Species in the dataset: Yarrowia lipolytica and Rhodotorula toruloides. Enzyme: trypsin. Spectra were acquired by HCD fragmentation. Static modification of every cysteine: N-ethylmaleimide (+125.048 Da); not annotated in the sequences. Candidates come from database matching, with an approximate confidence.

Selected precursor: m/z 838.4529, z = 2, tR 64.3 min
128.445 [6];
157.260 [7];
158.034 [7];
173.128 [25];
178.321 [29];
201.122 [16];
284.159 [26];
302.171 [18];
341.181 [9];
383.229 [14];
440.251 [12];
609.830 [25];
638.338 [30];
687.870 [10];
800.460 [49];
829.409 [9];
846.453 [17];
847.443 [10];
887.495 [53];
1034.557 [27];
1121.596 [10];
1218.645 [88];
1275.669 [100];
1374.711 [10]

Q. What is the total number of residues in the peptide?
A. A total of 17 residues.

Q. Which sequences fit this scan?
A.
- SITVGPSFSPTTAAIAR: firm

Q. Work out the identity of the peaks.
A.
173.128  a2
201.122  b2
284.159  b3-H2O
302.171  b3
341.181  int VGPS
383.229  b4-H2O
440.251  b5-H2O
609.830  y12^2
638.338  y13^2
687.870  y14^2
800.460  y8
887.495  y9
1034.557  y10
1121.596  y11
1218.645  y12
1275.669  y13

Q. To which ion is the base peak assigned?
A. The ion y13 accounts for m/z 1275.669: the last 13 residues (GPSFSPTTAAIAR), charge 1+.

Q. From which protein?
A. RNA binding protein (AAT19DRAFT_12557, A0A2T0AGK1, Rhodotorula toruloides), residues 72 to 88; the same sequence is also encoded elsewhere (other genes: 1).

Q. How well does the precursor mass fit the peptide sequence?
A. Error -1.7 ppm vs. calculated m/z 838.4543.

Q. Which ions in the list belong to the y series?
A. y8, y9, y10, y11, y12, y13 and y14.